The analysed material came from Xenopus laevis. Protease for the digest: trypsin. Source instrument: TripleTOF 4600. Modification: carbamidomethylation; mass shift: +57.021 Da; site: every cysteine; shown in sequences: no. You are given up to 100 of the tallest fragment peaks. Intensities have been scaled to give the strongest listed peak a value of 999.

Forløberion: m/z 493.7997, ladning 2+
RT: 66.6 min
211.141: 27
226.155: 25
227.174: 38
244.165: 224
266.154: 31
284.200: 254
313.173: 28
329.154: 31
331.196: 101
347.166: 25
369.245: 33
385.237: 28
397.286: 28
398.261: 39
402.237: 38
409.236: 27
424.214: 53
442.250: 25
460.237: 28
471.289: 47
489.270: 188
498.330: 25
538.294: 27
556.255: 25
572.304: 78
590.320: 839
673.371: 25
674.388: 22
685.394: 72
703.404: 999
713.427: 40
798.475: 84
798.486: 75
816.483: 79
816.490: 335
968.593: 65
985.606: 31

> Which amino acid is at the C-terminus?
K = lysine.

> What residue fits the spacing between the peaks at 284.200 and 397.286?
It works out to 113.086, which fits leucine or isoleucine (L/I) (residue mass 113.084).

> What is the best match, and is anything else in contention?
GLILTSASPK [almost certain, 99%]

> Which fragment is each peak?
y2-H2O at 226.155, y2 at 244.165, b3 at 284.200, y3 at 331.196, b4 at 397.286, y4 at 402.237, y5 at 489.270, b5 at 498.330, y6-H2O at 572.304, y6 at 590.320, y7-H2O at 685.394, y7 at 703.404, y8-H2O at 798.475, y8 at 816.483